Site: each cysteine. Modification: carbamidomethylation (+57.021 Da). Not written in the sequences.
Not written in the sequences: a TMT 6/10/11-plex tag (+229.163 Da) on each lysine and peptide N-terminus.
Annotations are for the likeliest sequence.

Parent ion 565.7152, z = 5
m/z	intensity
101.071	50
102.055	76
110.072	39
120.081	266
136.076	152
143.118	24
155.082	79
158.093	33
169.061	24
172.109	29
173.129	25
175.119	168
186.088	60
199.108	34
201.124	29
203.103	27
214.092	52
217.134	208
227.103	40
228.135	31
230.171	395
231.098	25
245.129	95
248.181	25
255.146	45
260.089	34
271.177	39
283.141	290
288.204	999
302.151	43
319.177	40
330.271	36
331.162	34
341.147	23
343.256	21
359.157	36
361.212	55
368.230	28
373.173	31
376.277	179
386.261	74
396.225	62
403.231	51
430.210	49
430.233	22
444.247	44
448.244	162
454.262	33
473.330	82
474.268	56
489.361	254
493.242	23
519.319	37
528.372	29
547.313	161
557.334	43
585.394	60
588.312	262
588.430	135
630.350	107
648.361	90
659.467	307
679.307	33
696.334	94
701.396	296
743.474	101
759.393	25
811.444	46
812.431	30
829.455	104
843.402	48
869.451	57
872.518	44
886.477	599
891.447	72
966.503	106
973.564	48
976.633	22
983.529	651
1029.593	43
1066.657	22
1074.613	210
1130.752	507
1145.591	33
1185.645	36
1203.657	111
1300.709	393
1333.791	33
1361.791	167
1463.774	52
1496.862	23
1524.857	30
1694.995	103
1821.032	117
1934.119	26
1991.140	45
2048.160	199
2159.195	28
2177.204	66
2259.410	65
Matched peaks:
376.277 y1
473.330 y2
743.474 y5
872.518 y6
973.564 y7
1074.613 y8
1203.657 y9
1300.709 y10
1463.774 y11
1821.032 y12
1934.119 y13
1991.140 y14
2048.160 y15
2177.204 y16
361.212 b1
448.244 b2
547.313 b3
648.361 b4
891.447 b7
1361.791 b9
1524.857 b10
1185.645 y9-H2O
2159.195 y16-H2O
430.233 b2-H2O
630.350 b4-H2O
759.393 b5-H2O
519.319 a3
1333.791 a9
1496.862 a10
228.135 GGI internal
528.372 GIK internal
585.394 GGIK internal
102.055 Imm-E
136.076 Imm-Y
230.171 cleaved tag
Likeliest peptide: MSVTEGGIKYPETTEGGRPK, firm, 99%
Formula: C115[13C]12H209N28[15N]3O38S; Monoisotopic mass: 2823.5409 Da; Mass error: -0.5 ppm; Explained intensity: 32%; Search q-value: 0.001; Protein: DNA-directed RNA polymerase II subunit RPB1 (POLR2A, P24928); Protein's organism: Homo sapiens; Precursor neutral mass: 2823.540 Da

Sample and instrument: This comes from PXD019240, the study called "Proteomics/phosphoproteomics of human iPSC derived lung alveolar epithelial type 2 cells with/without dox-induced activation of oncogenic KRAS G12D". Species: Homo sapiens. The sample: strain: iPSC line with NKX2-1 GFP and SFTPC tdTomato reporters; material: iPSC-derived alveolar epithelial type 2 cells; genotype: doxycycline-inducible KRAS G12D in AAVS1; extract: whole proteome; tmt mix: doxycycline vs vehicle. Digestion protease: trypsin. What were the spectra measured on? Q Exactive HF-X. The software merged each recognised isotope cluster into one peak at charge 1.